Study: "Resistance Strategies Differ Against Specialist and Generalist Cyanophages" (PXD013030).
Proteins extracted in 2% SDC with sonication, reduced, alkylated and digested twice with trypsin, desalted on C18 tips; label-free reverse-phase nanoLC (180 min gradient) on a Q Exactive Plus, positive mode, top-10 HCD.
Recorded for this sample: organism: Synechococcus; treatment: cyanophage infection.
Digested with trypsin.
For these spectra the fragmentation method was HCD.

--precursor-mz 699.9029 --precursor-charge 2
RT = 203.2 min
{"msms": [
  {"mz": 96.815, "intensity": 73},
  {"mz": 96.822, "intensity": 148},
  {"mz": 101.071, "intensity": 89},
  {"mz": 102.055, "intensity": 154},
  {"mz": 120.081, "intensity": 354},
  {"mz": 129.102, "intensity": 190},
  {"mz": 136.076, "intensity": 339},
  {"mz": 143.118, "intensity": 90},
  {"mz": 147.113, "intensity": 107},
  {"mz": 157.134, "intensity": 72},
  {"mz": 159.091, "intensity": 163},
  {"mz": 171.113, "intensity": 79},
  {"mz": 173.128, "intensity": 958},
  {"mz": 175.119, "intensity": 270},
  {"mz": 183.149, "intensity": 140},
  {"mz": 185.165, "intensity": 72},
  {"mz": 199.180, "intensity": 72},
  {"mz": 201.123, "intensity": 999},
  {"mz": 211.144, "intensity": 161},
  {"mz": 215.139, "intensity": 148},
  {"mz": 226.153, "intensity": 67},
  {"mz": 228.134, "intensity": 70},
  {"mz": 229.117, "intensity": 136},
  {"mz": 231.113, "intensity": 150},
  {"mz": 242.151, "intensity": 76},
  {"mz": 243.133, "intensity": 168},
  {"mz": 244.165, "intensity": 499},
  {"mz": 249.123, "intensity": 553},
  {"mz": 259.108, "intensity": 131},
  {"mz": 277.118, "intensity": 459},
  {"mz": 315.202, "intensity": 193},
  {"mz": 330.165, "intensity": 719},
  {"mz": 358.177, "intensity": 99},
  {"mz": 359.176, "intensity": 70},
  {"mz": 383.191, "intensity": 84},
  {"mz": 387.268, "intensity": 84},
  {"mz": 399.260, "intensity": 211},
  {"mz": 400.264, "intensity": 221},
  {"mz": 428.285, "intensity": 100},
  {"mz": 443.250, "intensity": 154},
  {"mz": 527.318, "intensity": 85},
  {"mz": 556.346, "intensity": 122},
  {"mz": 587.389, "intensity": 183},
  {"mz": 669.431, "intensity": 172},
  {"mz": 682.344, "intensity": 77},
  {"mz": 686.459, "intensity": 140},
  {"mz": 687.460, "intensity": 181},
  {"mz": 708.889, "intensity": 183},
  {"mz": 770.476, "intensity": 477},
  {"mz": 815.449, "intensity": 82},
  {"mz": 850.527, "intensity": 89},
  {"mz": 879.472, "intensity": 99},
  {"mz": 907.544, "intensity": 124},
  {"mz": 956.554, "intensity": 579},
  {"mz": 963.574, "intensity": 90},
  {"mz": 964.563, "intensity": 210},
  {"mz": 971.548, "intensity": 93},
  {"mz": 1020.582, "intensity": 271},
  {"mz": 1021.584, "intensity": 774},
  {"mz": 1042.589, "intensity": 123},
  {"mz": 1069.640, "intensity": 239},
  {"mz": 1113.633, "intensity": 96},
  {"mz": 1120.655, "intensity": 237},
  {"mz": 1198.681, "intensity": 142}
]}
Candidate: SLELWTLQLAPK (confidence 99%)
Modified residues: none | Elemental formula: C66H107N15O18 | Calculated monoisotopic mass: 1397.7919 Da | Precursor error: -0.4 ppm | Intensity explained: 47%
Identified fragments: 101.071 is imm(Q), 102.055 is imm(E), 129.102 is y1-H2O, 147.113 is y1, 159.091 is imm(W), 173.128 is a2, 201.123 is b2, 215.139 is int(TL), 226.153 is y2-H2O, 242.151 is int(LQ), 243.133 is int(LE), 244.165 is y2, 315.202 is y3, 330.165 is b3, 428.285 is y4, 443.250 is b4, 556.346 is y5, 669.431 is y6, 770.476 is y7, 956.554 is y8, 1069.640 is y9, 1198.681 is y10
Looks chimeric with: EFVGGGYVTVLVR (2+, m/z 698.39): 175.119 is y1, 277.118 is b2, 387.268 is y3, 587.389 is y5, 686.459 is y6, 1020.582 is y10